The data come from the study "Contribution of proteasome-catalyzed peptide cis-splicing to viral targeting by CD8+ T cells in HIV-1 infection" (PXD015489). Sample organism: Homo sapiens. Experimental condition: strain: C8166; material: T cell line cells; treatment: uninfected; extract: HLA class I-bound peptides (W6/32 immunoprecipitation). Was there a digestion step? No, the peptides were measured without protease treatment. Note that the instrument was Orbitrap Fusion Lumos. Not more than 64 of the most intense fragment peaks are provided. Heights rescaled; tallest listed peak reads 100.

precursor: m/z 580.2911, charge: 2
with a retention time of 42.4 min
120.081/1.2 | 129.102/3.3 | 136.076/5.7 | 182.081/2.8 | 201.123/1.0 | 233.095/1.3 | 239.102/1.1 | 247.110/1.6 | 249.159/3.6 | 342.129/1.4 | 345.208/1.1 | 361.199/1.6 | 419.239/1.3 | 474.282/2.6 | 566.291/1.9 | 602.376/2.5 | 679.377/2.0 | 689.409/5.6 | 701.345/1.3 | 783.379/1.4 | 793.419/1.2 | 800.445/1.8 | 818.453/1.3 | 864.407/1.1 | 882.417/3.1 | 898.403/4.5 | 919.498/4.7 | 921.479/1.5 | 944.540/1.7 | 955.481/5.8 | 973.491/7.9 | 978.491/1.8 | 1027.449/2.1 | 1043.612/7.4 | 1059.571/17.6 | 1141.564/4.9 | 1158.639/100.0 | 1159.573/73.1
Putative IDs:
- (-17.03)-QETESKLRW (0.90)
Modified residues: cyclisation to pyroglutamate on the N-terminus
Formula: C51H78N14O17
Mass error: +0.6 ppm
Cleavages seen: 7 of 8
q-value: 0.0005
Protein: Coiled-coil domain-containing protein 66 (CCDC66, A2RUB6)
Protein positions: 766-774
Organism: Homo sapiens
Measured neutral mass: 1158.568 Da
Residues the ladder does not order: Q1-E2
Labelled peaks: 1159.573 -> p, 955.481 -> b8, 689.409 -> y5, 919.498 -> y7, 474.282 -> y3, 602.376 -> y4, 800.445 -> y6-H2O, 361.199 -> y2, 342.129 -> b3, 818.453 -> y6, 345.208 -> y5++
Further peaks fit a co-eluting peptide: LSDHLINQGY/2 at m/z 580.29, with 182.081 -> y1, 201.123 -> b2, 239.102 -> y2, 566.291 -> b5, 679.377 -> b6, 793.419 -> b7, 921.479 -> b8